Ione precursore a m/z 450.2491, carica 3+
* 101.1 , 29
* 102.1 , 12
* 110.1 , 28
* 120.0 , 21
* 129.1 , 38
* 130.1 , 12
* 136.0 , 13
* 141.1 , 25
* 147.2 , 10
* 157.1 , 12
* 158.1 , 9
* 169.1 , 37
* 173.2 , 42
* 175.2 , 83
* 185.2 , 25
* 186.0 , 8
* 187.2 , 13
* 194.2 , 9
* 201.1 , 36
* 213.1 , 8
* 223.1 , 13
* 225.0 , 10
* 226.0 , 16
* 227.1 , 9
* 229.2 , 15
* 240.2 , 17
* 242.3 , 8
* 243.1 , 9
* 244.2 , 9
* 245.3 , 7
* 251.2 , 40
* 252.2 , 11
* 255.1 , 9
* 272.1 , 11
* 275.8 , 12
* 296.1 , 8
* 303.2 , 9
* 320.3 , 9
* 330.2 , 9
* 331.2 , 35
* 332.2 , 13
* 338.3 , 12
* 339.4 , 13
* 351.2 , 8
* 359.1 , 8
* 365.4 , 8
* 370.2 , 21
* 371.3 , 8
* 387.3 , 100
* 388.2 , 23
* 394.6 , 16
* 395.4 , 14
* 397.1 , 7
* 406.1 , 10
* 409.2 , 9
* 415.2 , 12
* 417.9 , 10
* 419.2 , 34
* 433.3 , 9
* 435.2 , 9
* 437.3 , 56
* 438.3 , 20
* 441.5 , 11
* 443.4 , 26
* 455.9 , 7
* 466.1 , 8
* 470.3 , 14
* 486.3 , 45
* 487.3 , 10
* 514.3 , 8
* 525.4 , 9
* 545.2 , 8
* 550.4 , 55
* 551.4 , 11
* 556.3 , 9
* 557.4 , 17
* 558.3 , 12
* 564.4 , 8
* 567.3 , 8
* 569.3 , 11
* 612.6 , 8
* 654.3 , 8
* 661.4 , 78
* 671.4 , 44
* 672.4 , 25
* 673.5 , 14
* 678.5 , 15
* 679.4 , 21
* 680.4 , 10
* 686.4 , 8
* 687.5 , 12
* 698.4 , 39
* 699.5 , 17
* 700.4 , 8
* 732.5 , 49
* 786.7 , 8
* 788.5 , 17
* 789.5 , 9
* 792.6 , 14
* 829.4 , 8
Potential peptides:
  HLSVLQNAVPDR [0.99]
Modifications: none
Formula: C58H97N19O18
Calculated mass: 1347.7259 Da
Mass error: -0.3 ppm
Bond coverage: 8 of 11
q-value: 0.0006
Protein's organism: Toxoplasma gondii
Measured neutral mass: 1347.725 Da
Marked peaks: imm H at 110.1, y1-H2O at 157.1, y1 at 175.2, b2 at 251.2, b3 at 338.3, y3-NH3 at 370.2, y3 at 387.3, y3 isotope at 388.2, b4-H2O at 419.2, b4 at 437.3, b4 isotope at 438.3, y4 at 486.3, y4 isotope at 487.3, y5 at 557.4, y6-NH3 at 654.3, y6 at 671.4, y6 isotope at 672.4, b6 at 678.5

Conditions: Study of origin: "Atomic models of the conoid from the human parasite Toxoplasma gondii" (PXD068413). Material from Toxoplasma gondii was analysed. Cleavage enzyme: trypsin. Instrument of acquisition: Orbitrap Eclipse. Fragment m/z values are accurate only to about 0.5.